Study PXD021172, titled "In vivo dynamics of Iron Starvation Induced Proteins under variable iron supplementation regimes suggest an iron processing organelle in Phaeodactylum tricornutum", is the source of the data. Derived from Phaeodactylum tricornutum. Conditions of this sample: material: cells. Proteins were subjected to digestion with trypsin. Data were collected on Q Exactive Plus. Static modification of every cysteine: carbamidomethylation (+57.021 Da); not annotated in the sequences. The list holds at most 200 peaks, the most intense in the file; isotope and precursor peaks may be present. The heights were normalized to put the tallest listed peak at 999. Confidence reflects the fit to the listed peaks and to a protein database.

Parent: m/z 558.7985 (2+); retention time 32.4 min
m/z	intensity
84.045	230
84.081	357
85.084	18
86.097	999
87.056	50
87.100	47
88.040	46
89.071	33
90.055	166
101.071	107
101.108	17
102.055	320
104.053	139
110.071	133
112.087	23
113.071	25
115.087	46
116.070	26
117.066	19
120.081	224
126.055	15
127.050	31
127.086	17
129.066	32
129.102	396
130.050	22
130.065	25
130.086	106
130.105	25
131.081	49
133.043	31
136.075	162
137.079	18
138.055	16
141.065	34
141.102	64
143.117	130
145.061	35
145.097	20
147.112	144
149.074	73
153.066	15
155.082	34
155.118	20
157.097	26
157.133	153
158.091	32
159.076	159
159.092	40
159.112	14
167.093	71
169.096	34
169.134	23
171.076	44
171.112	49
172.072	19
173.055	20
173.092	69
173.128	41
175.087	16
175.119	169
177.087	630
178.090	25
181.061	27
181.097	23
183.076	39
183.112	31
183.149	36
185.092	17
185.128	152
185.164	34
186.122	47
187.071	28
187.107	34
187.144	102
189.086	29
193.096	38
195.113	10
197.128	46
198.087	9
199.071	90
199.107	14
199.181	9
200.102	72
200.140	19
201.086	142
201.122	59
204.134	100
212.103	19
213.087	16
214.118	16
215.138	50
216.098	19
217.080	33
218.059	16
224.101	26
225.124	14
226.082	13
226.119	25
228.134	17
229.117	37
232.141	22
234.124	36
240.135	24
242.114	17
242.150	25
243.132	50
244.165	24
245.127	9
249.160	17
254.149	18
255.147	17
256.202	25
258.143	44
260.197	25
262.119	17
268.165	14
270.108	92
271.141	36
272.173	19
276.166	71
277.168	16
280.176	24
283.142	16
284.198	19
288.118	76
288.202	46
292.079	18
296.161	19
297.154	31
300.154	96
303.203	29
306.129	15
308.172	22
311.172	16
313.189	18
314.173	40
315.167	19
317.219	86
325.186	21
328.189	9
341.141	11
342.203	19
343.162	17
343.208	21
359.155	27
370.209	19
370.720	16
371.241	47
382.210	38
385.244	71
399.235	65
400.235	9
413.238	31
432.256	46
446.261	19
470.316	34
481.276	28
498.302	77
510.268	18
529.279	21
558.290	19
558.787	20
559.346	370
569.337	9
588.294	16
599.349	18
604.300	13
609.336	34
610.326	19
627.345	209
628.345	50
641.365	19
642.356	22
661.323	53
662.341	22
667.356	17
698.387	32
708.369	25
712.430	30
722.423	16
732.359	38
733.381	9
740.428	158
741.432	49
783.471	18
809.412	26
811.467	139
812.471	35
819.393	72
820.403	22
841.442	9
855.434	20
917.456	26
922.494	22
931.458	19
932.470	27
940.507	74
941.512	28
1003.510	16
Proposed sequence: KGNVVEIAESA
Reliability: confident, 99%
Modified residues: none | Chemical formula: C47H81N13O18 | Monoisotopic mass: 1115.5823 Da | Precursor mass error: +0.2 ppm | Explained intensity: 40% | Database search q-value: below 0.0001 | Protein: protein-synthesizing GTPase (PHATRDRAFT_42307, B7GB16) | Position in protein: 443-453 | Precursor neutral mass: 1115.582 Da
Explained peaks: [(84.045, "imm(E-H2O)"), (84.081, "imm(K-NH3)"), (85.084, "imm(K-NH3) iso1"), (86.097, "imm(L/I)"), (87.056, "imm(N)"), (87.100, "imm(L/I) iso1"), (90.055, "y1"), (101.108, "a1"), (102.055, "imm(E)"), (159.076, "y2-H2O"), (169.096, "b2-NH3"), (177.087, "y2"), (178.090, "y2 iso1"), (186.122, "b2"), (271.141, "internal GNV"), (272.173, "a3"), (283.142, "b3-NH3"), (288.118, "y3-H2O"), (306.129, "y3"), (313.189, "internal NVV"), (314.173, "b6++"), (342.203, "internal VEI"), (359.155, "y4-H2O"), (370.209, "internal GNVV"), (370.720, "b7++"), (371.241, "a4"), (382.210, "b4-NH3"), (399.235, "b4"), (400.235, "b4 iso1"), (413.238, "internal VEIA"), (481.276, "b5-NH3"), (498.302, "b5"), (599.349, "a6"), (609.336, "b6-H2O"), (627.345, "b6"), (628.345, "b6 iso1"), (712.430, "a7"), (722.423, "b7-H2O"), (740.428, "b7"), (741.432, "b7 iso1"), (783.471, "a8"), (811.467, "b8"), (812.471, "b8 iso1"), (922.494, "b9-H2O"), (940.507, "b9"), (941.512, "b9 iso1")]